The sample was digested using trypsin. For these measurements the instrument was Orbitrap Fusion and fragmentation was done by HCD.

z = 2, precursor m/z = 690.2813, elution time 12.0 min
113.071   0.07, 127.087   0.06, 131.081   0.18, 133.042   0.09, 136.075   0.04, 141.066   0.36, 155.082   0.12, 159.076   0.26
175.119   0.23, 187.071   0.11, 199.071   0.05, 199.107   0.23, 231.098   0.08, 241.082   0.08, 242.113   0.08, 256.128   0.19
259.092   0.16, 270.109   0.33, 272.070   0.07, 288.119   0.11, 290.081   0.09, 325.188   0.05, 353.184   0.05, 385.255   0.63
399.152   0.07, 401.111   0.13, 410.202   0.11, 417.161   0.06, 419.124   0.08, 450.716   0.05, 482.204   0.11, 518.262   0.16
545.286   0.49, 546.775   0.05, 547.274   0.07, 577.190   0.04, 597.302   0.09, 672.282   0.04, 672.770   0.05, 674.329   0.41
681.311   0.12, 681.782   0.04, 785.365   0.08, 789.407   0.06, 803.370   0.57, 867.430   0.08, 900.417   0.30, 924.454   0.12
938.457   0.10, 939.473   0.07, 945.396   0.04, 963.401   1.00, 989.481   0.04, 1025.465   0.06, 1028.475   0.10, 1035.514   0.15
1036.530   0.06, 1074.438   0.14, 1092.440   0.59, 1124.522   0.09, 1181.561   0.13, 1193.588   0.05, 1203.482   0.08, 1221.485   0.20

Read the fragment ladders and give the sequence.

Since the precursor at m/z 690.2813 has charge 2+, its neutral mass is 1378.548 Da.

In the y series, reading runs from the C-terminus and begins at water plus a proton (19.018):
y1 175.119: +156.101 = R
y3 385.255: +210.136 = a gap that fits L/I + P (order open)
y4 545.286: +160.031 = C(+57.02)
y5 674.329: +129.043 = E
y6 803.370: +129.041 = E
y7 963.401: +160.031 = C(+57.02)
y8 1092.440: +129.039 = E
y9 1221.485: +129.045 = E
Beyond the last y ion, up to the whole peptide (MH+): 158.07 = a gap that fits A + S, or G + T (order open)

We read the b series from the N-terminus, starting from a proton (1.007):
b2 159.076: +158.069 = a gap that fits A + S, or G + T (order open)
b3 288.119: +129.043 = E
b4 417.161: +129.042 = E
b5 577.190: +160.029 = C(+57.02)

Partial sequence: [158.069 Da]EEC(cam)EEC(cam)[210.136 Da]R.

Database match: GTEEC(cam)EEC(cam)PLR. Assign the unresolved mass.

158.069 Da is GT, whose residues add up to 158.069.
210.136 Da is PL, whose residues add up to 210.137.
Whole peptide: calculated 1378.549 Da, measured 1378.548.

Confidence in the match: 99%
Assigned peaks: a2+ (131.081) | immonium C(cam) (133.042) | b2-H2O+ (141.066) | b2+ (159.076) | y1+ (175.119) | int(TE) (231.098) | int(EE-H2O) (241.082) | int(EE) (259.092) | b3-H2O+ (270.109) | int(EC(cam)-H2O) (272.070) | b3+ (288.119) | int(EC(cam)) (290.081) | y3+ (385.255) | b4-H2O+ (399.152) | int(EEC(cam)-H2O) (401.111) | b4+ (417.161) | int(EEC(cam)) (419.124) | y7++ (482.204) | y4+ (545.286) | b5+ (577.190) | y5+ (674.329) | y6-H2O+ (785.365) | y6+ (803.370) | y7-H2O+ (945.396) | y7+ (963.401) | y8-H2O+ (1074.438) | y8+ (1092.440) | y9-H2O+ (1203.482) | y9+ (1221.485)